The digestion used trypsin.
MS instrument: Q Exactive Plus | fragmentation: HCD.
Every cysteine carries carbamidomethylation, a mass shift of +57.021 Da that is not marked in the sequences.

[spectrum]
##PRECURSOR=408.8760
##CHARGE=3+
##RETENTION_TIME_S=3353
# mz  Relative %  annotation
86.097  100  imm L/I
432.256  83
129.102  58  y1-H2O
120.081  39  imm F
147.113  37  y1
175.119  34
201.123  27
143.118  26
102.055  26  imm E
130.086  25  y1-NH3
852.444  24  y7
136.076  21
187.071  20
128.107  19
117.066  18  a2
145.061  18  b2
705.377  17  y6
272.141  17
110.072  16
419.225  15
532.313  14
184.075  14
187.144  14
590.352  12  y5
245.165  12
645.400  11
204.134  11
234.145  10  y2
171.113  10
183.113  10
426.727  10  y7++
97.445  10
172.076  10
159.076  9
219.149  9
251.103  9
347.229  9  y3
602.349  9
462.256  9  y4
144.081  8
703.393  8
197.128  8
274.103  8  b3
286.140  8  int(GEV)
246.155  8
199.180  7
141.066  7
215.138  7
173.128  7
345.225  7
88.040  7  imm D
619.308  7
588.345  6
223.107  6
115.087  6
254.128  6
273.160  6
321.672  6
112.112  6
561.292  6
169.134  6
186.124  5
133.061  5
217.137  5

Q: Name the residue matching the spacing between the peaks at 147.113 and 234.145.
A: The residue matching the gap of 87.032 is serine (S), residue mass 87.032.

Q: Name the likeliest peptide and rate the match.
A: SGEVFDKDLSK
Confidence in the match: 99%

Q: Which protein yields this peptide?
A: Disheveled-associated activator of morphogenesis 1 (Daam1, Q8BPM0), residues 1041 to 1051 (not unique: other genes encoding it, 1).

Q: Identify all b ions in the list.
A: b2 and b3.

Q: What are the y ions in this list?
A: y1, y2, y3, y4, y5, y6 and y7.